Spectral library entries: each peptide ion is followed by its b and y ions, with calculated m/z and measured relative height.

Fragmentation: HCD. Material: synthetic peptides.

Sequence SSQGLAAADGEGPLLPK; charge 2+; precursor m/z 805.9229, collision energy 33
<pre>
147.113/527 (y1)
175.071/85 (b2)
244.166/1000 (y2)
357.250/177 (y3)
360.151/374 (b4)
473.235/133 (b5)
544.273/68 (b6)
624.408/156 (y6)
810.472/186 (y8)
925.499/202 (y9)
996.536/234 (y10)
1067.573/378 (y11)
1138.610/352 (y12)
1308.716/140 (y14)
</pre>

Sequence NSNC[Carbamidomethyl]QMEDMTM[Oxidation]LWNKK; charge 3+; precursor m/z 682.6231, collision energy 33
<pre>
147.113/1000 (y1)
202.082/947 (b2)
275.208/577 (y2)
316.125/122 (b3)
389.251/693 (y3)
534.272/233 (y8^2)
575.330/904 (y4)
591.786/150 (y9^2)
656.307/535 (y10^2)
688.414/546 (y5)
721.827/883 (y11^2)
785.857/130 (y12^2)
835.449/428 (y6)
865.872/448 (y13^2)
936.497/632 (y7)
1067.538/182 (y8)
1182.565/168 (y9)
1311.607/384 (y10)
</pre>

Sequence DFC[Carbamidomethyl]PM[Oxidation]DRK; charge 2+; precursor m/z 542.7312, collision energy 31
<pre>
147.113/13 (y1)
263.103/180 (b2)
303.214/151 (y2)
331.668/96 (y5^2)
411.683/375 (y6^2)
418.241/29 (y3)
423.133/173 (b3)
485.218/146 (y7^2)
565.276/36 (y4)
662.329/1000 (y5)
782.248/4 (b6)
822.360/266 (y6)
938.349/10 (b7)
</pre>

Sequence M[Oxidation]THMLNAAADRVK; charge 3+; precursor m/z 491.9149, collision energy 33
<pre>
147.113/78 (y1)
201.645/53 (y3^2)
246.181/11 (y2)
249.090/35 (b2)
259.099/8 (b4^2)
259.158/14 (y4^2)
294.677/121 (y5^2)
315.641/10 (b5^2)
330.195/185 (y6^2)
365.714/77 (y7^2)
372.662/184 (b6^2)
386.149/74 (b3)
402.282/129 (y3)
408.181/127 (b7^2)
422.735/25 (y8^2)
443.699/8 (b8^2)
479.277/24 (y9^2)
517.190/116 (b4)
517.309/246 (y4)
544.798/40 (y10^2)
588.346/1000 (y5)
613.327/107 (y11^2)
614.782/34 (b11^2)
630.274/127 (b5)
659.383/458 (y6)
663.851/23 (y12^2)
730.421/136 (y7)
744.317/301 (b6)
815.354/217 (b7)
844.464/55 (y8)
886.391/24 (b8)
957.548/37 (y9)
1088.588/15 (y10)
</pre>